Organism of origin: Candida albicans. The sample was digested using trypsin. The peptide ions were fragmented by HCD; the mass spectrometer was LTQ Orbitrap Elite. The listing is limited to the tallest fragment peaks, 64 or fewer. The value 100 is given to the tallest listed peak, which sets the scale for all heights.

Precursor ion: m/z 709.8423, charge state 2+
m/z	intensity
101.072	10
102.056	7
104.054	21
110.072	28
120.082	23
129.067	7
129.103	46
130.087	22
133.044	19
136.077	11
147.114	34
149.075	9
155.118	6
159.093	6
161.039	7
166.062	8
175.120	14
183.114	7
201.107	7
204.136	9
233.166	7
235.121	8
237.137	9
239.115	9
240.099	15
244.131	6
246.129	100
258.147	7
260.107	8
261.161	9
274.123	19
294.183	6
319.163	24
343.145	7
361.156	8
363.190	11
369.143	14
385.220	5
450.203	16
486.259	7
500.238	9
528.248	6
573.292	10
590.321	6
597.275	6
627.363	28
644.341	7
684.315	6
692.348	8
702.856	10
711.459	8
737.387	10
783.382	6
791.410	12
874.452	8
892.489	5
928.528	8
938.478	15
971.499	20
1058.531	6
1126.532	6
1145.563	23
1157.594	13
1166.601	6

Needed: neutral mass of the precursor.
The calculation (m/z − 1.00728) × 2 returns 1417.670 Da.

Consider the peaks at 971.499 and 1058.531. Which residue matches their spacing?
Gap of 87.032 observed, consistent with residue mass 87.032 for serine (S).

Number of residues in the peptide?
12 residues.

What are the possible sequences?
C[Carbamidomethyl]ISSPHFQVSEK
Match confidence: firm, 99%
Runners-up: -

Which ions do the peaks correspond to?
101.072  Imm-Q
102.056  Imm-E
110.072  Imm-H
120.082  Imm-F
129.103  y1-H2O+
130.087  y1-NH3+
133.044  a1+
147.114  y1+
235.121  PH internal
246.129  a2+
258.147  y2-H2O+
274.123  b2+
343.145  b3-H2O+
361.156  b3+
363.190  y3+
486.259  y8++
573.292  y10++
590.321  y5+
737.387  y6+
874.452  y7+
971.499  y8+
1058.531  y9+
1145.563  y10+

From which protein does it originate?
Serine/threonine-protein phosphatase 2A 56 kDa regulatory subunit (RTS1, Q59Q44), residues 576 to 587.